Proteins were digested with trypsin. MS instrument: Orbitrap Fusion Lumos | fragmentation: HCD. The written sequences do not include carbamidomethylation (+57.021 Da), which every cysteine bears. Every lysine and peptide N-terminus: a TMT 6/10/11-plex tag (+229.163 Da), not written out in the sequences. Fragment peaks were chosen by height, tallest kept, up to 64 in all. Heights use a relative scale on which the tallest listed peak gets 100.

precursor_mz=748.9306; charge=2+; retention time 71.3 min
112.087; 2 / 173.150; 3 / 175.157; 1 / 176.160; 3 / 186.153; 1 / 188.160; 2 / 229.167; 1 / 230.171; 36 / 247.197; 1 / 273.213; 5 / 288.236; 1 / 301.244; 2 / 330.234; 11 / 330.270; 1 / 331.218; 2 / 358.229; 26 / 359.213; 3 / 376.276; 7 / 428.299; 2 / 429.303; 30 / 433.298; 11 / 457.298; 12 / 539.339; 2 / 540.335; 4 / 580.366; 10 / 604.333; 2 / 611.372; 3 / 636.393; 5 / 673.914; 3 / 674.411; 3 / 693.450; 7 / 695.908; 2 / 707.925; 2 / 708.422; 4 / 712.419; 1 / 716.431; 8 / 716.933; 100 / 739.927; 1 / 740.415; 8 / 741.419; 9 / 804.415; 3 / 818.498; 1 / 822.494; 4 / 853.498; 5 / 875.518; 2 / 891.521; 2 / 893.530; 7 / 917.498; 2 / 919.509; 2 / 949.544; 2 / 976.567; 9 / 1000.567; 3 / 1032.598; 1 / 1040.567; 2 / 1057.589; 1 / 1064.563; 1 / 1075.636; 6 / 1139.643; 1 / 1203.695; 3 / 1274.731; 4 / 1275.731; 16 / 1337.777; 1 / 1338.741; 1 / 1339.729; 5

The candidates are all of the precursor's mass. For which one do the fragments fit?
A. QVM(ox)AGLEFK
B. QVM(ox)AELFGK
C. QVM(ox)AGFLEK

QVM(ox)AELFGK, option B.

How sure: confident
Fragment matches: cleaved tag (230.171), a1 (330.234), b1 (358.229), y1 (376.276), a2 (429.303), y2 (433.298), b2 (457.298), b3-CH4SO (540.335), y3 (580.366), b3 (604.333), b4-CH4SO (611.372), y4 (693.450), parent-CH4SO 2+ (716.933), parent-H2O 2+ (739.927), parent-NH3 2+ (740.415), b5 (804.415), y5 (822.494), b6-CH4SO (853.498), y6-H2O (875.518), y6 (893.530), b6 (917.498), y7-CH4SO (976.567), b7-CH4SO (1000.567), y7 (1040.567), b8-CH4SO (1057.589), b7 (1064.563), y8-CH4SO (1075.636), y8 (1139.643)